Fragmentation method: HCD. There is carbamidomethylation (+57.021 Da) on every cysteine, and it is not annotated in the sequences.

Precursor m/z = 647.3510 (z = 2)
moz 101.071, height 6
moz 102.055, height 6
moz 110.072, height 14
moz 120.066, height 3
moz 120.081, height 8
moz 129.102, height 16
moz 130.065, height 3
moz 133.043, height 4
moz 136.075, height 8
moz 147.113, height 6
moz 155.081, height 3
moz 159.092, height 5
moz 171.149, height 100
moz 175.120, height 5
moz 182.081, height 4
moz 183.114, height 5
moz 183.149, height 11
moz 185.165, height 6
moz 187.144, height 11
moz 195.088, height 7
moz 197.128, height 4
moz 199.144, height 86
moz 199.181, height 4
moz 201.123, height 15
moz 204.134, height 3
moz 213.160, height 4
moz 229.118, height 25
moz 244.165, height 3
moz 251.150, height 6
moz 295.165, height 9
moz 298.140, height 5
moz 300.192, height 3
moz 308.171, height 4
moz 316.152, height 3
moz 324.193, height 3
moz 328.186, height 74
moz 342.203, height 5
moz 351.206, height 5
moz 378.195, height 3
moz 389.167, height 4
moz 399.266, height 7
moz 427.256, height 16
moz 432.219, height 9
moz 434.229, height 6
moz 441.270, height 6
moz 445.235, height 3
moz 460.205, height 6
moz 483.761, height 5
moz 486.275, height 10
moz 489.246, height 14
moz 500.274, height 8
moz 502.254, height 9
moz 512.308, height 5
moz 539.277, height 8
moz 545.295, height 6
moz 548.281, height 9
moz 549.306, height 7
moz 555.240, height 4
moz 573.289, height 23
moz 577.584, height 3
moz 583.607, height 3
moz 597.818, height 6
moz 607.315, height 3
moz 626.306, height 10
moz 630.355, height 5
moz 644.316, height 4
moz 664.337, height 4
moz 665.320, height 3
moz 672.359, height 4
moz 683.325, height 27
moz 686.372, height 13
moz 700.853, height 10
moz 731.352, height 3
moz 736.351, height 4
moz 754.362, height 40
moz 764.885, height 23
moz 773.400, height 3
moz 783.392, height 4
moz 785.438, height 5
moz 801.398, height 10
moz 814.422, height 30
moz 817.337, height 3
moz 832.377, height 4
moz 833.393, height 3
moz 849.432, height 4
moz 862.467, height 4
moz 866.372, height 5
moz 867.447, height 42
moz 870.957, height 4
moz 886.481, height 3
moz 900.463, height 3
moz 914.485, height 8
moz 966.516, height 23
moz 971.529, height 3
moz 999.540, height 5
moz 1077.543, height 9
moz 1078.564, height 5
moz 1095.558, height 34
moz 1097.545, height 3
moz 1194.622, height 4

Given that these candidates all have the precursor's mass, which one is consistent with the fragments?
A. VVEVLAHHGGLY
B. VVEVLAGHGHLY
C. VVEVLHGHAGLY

B

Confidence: very high, 99%
Peaks accounted for: 171.149 (a2), 199.144 (b2), 328.186 (b3), 867.447 (y8), 754.362 (y7), 1095.558 (y10), 683.325 (y6), 229.118 (int(VE)), 966.516 (y9), 427.256 (b4), 201.123 (int(VE-28)), 110.072 (Imm-H), 489.246 (y4), 626.306 (y5), 295.165 (y2), 432.219 (y3), 548.281 (y10^2), 1077.543 (y10-18), 539.277 (y10-18^2), 136.075 (Imm-Y), 500.274 (b10^2), 195.088 (int(GH)), 597.818 (y11^2), 434.229 (y8^2), 441.270 (int(VEVL)), 185.165 (int(VL-28)), 251.150 (int(HL)), 102.055 (Imm-E), 483.761 (y9^2), 999.540 (b10), 342.203 (int(EVL)), 389.167 (int(GHGH)), 308.171 (int(GHL)), 213.160 (int(VL)), 182.081 (y1), 1194.622 (y11), 300.192 (a3), 324.193 (int(EVL-18))